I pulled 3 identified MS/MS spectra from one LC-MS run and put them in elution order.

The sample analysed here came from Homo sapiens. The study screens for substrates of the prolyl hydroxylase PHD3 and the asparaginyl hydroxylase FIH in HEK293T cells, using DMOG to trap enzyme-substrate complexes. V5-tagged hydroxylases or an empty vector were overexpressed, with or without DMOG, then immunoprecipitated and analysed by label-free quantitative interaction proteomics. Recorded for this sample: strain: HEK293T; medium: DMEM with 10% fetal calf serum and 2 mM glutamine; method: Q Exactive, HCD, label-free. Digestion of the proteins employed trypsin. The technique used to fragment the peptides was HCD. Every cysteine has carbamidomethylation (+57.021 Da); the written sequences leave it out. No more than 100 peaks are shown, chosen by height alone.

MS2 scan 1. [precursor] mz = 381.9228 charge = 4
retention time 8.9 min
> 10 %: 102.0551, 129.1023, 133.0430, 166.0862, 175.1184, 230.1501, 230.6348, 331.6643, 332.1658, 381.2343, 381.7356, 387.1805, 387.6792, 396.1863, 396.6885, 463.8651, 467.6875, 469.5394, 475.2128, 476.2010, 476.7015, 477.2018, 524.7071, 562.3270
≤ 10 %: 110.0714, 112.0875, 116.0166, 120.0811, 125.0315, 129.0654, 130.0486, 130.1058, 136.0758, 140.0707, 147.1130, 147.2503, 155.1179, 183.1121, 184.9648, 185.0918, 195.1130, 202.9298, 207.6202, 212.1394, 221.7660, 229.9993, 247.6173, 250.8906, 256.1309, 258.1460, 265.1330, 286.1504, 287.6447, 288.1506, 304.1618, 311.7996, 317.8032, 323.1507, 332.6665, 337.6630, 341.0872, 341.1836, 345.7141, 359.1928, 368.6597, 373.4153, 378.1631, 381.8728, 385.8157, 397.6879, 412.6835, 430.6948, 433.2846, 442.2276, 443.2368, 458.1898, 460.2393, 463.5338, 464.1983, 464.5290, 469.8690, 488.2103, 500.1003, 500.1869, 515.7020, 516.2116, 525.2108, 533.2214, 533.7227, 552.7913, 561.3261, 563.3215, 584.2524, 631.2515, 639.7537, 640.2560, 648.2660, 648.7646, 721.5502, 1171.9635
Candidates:
1. TKETNCESDRER 0.99
Modifications: only the fixed ones; Backbone bonds with an ion: 11 of 11
Peaks accounted for:
  102.0551 Imm-E
  112.0875 Imm-R-NH3
  133.0430 Imm-C(cam)
  175.1184 y_1
  212.1394 b_2-H2O
  230.1501 b_2
  230.6348 y_3²⁺
  258.1460 internal KE
  286.1504 y_2-H2O
  287.6447 b_5²⁺
  288.1506 y_4²⁺
  304.1618 y_2
  317.8032 y_7³⁺
  323.1507 y_5-NH3²⁺
  331.6643 y_5²⁺
  332.1658 y_5²⁺ 13C
  332.6665 y_5²⁺ 13C2
  341.1836 b_3-H2O
  359.1928 b_3
  387.1805 y_6-H2O²⁺
  387.6792 y_6-H2O²⁺ 13C
  396.1863 y_6²⁺
  396.6885 y_6²⁺ 13C
  442.2276 b_4-H2O
  443.2368 y_3-NH3
  460.2393 b_4
  467.6875 y_7-NH3²⁺
  475.2128 y_11³⁺
  476.2010 y_7²⁺
  476.7015 y_7²⁺ 13C
  477.2018 y_7²⁺ 13C2
  488.2103 internal ESDR
  639.7537 y_10-NH3²⁺
  640.2560 y_10-NH3²⁺ 13C
  648.2660 y_10²⁺
  648.7646 y_10²⁺ 13C

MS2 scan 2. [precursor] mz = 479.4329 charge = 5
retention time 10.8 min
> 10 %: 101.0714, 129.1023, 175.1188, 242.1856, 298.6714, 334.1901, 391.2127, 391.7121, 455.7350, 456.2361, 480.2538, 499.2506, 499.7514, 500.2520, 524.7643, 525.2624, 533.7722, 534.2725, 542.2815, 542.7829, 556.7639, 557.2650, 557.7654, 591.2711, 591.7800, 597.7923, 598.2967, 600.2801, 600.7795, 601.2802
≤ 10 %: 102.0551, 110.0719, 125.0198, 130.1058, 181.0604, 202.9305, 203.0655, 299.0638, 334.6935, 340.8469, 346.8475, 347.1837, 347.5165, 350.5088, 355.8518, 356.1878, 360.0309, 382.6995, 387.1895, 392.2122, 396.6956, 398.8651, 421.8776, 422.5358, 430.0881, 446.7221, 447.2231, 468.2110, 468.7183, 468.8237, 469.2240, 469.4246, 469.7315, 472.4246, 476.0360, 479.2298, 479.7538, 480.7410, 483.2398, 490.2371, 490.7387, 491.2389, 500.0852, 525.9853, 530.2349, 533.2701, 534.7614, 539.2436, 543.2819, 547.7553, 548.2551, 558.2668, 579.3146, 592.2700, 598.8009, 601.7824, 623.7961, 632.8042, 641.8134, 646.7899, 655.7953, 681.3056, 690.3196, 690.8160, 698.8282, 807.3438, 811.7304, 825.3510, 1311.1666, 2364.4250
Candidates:
1. LKGNKHDDGTQSDSENAGAHRR 0.98
Modifications: none; Backbone bonds with an ion: 11 of 21
Peaks accounted for:
  101.0714 Imm-Q
  102.0551 Imm-E
  110.0719 Imm-H
  175.1188 y_1
  203.0655 internal SD
  242.1856 b_2
  298.6714 y_5²⁺
  334.1901 y_6²⁺
  334.6935 y_6²⁺ 13C
  382.6995 y_7-NH3²⁺
  391.2127 y_7²⁺
  391.7121 y_7²⁺ 13C
  392.2122 y_7²⁺ 13C2
  398.8651 b_11³⁺
  446.7221 y_8-H2O²⁺
  447.2231 y_8-NH3²⁺
  455.7350 y_8²⁺
  456.2361 y_8²⁺ 13C
  483.2398 b_9²⁺
  490.2371 y_9-H2O²⁺
  490.7387 y_9-NH3²⁺
  491.2389 y_9-NH3²⁺ 13C
  499.2506 y_9²⁺
  499.7514 y_9²⁺ 13C
  500.2520 y_9²⁺ 13C2
  524.7643 b_10-H2O²⁺
  525.2624 b_10-NH3²⁺
  533.7722 b_10²⁺
  534.2725 b_10²⁺ 13C
  547.7553 y_10-H2O²⁺
  548.2551 y_10-NH3²⁺
  556.7639 y_10²⁺
  557.2650 y_10²⁺ 13C
  557.7654 y_10²⁺ 13C2
  558.2668 y_10²⁺ 13C3
  579.3146 y_5-NH3
  591.2711 y_11-H2O²⁺
  597.7923 b_11²⁺
  598.2967 b_11²⁺ 13C
  598.8009 b_11²⁺ 13C2
  600.2801 y_11²⁺
  600.7795 y_11²⁺ 13C
  601.2802 y_11²⁺ 13C2
  601.7824 y_11²⁺ 13C3
  632.8042 b_12-NH3²⁺
  655.7953 y_12-NH3²⁺
  690.3196 b_13-NH3²⁺
  690.8160 b_13-NH3²⁺ 13C
  698.8282 b_13²⁺

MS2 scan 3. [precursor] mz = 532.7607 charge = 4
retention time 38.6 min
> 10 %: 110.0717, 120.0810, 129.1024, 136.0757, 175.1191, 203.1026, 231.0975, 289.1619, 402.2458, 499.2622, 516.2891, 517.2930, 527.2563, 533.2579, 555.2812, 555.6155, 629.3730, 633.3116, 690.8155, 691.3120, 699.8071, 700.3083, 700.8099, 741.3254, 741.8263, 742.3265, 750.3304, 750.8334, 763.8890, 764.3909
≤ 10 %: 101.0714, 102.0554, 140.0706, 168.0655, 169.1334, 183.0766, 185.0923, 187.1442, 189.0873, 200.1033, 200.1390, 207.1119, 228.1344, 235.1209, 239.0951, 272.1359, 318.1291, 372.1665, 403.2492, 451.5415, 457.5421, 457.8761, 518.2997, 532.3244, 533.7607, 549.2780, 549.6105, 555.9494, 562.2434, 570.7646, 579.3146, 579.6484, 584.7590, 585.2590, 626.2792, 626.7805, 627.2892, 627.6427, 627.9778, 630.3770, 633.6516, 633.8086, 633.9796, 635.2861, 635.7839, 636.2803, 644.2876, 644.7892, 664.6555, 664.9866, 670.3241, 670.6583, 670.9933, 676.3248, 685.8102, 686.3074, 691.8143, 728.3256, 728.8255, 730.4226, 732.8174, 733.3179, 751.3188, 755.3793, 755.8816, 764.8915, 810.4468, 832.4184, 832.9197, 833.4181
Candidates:
1. TESFHSYRDFQTINLNR 0.99
Modifications: none; Backbone bonds with an ion: 13 of 16
Peaks accounted for:
  101.0714 Imm-Q
  102.0554 Imm-E
  110.0717 Imm-H
  120.0810 Imm-F
  136.0757 Imm-Y
  175.1191 y_1
  200.1390 internal IN-CO
  203.1026 a_2
  228.1344 internal IN
  231.0975 b_2
  272.1359 y_2-NH3
  289.1619 y_2
  318.1291 b_3
  372.1665 internal SFH
  402.2458 y_3
  403.2492 y_3 13C
  499.2622 y_4-NH3
  516.2891 y_4
  517.2930 y_4 13C
  518.2997 y_4 13C2
  555.2812 y_13³⁺
  555.6155 y_13³⁺ 13C
  555.9494 y_13³⁺ 13C2
  562.2434 b_9²⁺
  629.3730 y_5
  630.3770 y_5 13C
  633.3116 y_15³⁺
  633.6516 y_15³⁺ 13C
  635.7839 b_10²⁺
  636.2803 b_10²⁺ 13C
  676.3248 y_16³⁺
  699.8071 b_11²⁺
  700.3083 b_11²⁺ 13C
  700.8099 b_11²⁺ 13C2
  730.4226 y_6
  741.3254 b_12-H2O²⁺
  741.8263 b_12-H2O²⁺ 13C
  742.3265 b_12-H2O²⁺ 13C2
  750.3304 b_12²⁺
  750.8334 b_12²⁺ 13C
  755.3793 y_12-NH3²⁺
  755.8816 y_12-NH3²⁺ 13C
  763.8890 y_12²⁺
  764.3909 y_12²⁺ 13C
  764.8915 y_12²⁺ 13C2
  832.4184 y_13²⁺
  832.9197 y_13²⁺ 13C
  833.4181 y_13²⁺ 13C2